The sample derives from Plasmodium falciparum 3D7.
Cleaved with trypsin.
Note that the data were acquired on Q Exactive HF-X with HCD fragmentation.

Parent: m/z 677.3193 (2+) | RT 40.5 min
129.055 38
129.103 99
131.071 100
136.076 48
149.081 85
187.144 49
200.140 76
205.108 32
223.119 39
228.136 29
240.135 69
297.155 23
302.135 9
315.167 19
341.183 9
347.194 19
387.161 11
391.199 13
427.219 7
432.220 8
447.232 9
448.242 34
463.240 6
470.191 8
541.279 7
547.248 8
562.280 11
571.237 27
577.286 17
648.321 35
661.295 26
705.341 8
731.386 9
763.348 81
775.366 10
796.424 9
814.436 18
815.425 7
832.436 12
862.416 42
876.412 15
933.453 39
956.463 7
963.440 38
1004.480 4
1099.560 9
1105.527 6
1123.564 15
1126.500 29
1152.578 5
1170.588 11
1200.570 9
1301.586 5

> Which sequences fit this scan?
NLYSTVEDEQR (0.99)

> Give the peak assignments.
200.14 -> a2, 136.08 -> Imm-Y, 963.44 -> y8, 1126.50 -> y9, 228.14 -> b2, 876.41 -> y7, 391.20 -> b3, 775.37 -> y6, 547.25 -> y4, 432.22 -> y3

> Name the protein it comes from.
High molecular weight rhoptry protein 3 (RhopH3, Q8I395), residues 201 to 211.

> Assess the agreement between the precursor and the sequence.
From the calculated m/z, 677.3177, an error of +2.4 ppm follows.